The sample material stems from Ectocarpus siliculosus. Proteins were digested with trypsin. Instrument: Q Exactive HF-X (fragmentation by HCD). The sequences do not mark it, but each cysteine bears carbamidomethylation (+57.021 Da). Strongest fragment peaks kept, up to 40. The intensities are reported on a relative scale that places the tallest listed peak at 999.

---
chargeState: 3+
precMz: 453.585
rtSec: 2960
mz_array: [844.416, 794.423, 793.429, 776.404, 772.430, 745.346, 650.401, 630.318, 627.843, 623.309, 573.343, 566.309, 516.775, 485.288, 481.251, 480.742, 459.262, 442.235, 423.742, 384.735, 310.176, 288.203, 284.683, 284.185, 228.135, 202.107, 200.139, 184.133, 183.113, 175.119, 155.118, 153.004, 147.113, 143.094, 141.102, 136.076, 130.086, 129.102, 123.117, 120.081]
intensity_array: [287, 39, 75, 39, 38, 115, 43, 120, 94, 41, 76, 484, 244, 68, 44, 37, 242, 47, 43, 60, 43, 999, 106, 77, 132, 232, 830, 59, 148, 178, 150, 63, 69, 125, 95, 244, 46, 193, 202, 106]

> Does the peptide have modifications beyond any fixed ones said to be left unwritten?
No, nothing to report.

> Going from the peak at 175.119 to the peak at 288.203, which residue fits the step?
Observed 113.084, residue mass 113.084, matched to leucine or isoleucine (L/I).

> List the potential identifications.
1. NIVDASSLRDIR (confidence 99%)

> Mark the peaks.
288.203 [y2] | 200.139 [a2] | 566.309 [y10^2] | 516.775 [y9^2] | 459.262 [y8^2] | 175.119 [y1] | 228.135 [b2] | 442.235 [b4] | 423.742 [y7^2] | 310.176 [b3-NH3]

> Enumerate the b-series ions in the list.
b2 and b4.

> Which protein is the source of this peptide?
40S ribosomal protein S26 (Esi_0072_0068, D8LSF3), residues 43 to 54.